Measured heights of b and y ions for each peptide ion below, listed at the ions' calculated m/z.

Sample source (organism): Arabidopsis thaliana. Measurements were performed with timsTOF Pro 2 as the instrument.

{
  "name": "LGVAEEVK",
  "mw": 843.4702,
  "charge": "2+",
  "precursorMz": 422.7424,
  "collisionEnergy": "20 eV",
  "m_z": [674.372,575.304,731.393,504.266,341.218,599.304],
  "abundance": [100,92,83,54,42,31],
  "label": ["y6+","y5+","y7+","y4+","b4+","b6+"]
}

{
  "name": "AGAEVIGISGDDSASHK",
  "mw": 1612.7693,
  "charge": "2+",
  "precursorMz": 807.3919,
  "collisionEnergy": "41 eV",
  "m_z": [1073.486,541.298,329.146,903.380,598.320,711.404,428.214,816.348,644.300,529.273,1285.638,1016.464,1186.570],
  "abundance": [100,80,77,76,72,72,68,57,56,49,43,40,40],
  "label": ["y11+","b6+","b4+","y9+","b7+","b8+","b5+","y8+","y6+","y5+","y13+","y10+","y12+"]
}

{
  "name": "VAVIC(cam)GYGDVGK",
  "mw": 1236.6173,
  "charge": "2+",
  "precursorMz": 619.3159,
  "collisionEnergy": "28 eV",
  "m_z": [855.367,303.203,638.314,1034.498,270.181,383.265,1067.519,1138.556,968.451,418.230,475.251,695.336,820.402,543.296,600.317],
  "abundance": [100,81,76,74,72,69,69,66,64,63,63,57,54,49,27],
  "label": ["y8+","y3+","y6+","b10+","b3+","b4+","y10+","y11+","y9+","y4+","y5+","y7+","b8+","b5+","b6+"]
}

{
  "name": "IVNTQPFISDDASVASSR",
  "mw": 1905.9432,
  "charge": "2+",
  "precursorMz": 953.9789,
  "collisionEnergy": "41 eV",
  "m_z": [556.309,913.514,677.358,327.203,1479.707,1558.775,994.444,1351.649,1000.546,1107.528],
  "abundance": [100,76,64,59,58,55,52,45,42,39],
  "label": ["b5+","b8+","y7+","b3+","y14+","b15+","y10+","y13+","b9+","y11+"]
}

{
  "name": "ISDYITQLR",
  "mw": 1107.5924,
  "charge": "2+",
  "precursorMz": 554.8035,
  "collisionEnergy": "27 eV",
  "m_z": [908.484,793.457,517.309,630.393,479.214,995.516,693.345,821.404],
  "abundance": [100,97,94,93,89,86,78,78],
  "label": ["y7+","y6+","y4+","y5+","b4+","y8+","b6+","b7+"]
}

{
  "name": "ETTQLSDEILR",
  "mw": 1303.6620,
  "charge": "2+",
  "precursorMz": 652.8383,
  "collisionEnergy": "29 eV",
  "m_z": [288.203,845.473,732.389,645.357,973.531,530.330,573.288,1074.579,231.098],
  "abundance": [100,57,51,45,45,43,42,39,13],
  "label": ["y2+","y7+","y6+","y5+","y8+","y4+","b5+","y9+","b2+"]
}

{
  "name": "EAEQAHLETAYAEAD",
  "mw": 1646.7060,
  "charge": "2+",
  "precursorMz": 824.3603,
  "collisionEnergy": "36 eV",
  "m_z": [908.411,779.368,405.162,1243.559,666.284,1314.596,1080.496,568.225],
  "abundance": [100,89,65,63,63,52,37,20],
  "label": ["b8+","b7+","y4+","b11+","b6+","b12+","b10+","y5+"]
}